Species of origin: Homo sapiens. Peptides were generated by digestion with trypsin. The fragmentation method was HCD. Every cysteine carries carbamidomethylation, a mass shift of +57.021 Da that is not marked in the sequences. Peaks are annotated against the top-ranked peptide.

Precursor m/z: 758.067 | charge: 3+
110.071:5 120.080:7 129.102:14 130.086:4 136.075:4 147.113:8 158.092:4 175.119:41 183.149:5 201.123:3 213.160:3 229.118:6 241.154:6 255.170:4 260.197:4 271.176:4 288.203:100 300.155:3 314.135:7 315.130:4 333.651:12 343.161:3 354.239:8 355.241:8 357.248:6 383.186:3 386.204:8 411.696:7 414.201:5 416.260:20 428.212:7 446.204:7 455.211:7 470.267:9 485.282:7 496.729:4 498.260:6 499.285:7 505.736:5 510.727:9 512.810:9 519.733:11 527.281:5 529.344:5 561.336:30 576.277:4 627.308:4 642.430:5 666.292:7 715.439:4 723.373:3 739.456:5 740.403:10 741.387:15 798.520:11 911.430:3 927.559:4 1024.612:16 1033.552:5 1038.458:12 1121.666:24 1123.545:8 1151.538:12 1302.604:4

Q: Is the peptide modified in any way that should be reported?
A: No, none.

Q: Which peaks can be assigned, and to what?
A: imm(H) 110.071 | y(1)-NH3+ 158.092 | y(1)+ 175.119 | int VL 213.160 | y(2)-NH3+ 271.176 | y(2)+ 288.203 | b(6)++ 333.651 | b(7)++ 383.186 | b(8)++ 411.696 | b(9)-H2O++ 446.204 | b(9)++ 455.211 | b(10)-H2O++ 510.727 | y(10)++ 512.810 | b(10)++ 519.733 | y(5)+ 529.344 | y(11)++ 561.336 | b(11)++ 576.277 | y(6)+ 642.430 | b(6)+ 666.292 | y(8)+ 798.520 | y(9)+ 927.559 | y(10)+ 1024.612 | b(10)+ 1038.458 | y(11)+ 1121.666 | a(11)+ 1123.545 | b(11)+ 1151.538

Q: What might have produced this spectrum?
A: RAADHDVGSELPPEGVLGALLR - highly likely

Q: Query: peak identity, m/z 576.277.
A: m/z 576.277: b(11)++, the first 11 residues (RAADHDVGSEL), charge 2+.

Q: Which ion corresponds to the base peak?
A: The peak at m/z 288.203 is y(2)+: the last 2 residues (LR), charge 1+.

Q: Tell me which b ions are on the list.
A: b6, b7, b8, b9, b10 and b11.

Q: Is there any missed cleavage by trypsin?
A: The chain stayed uncut after R1, which makes 1.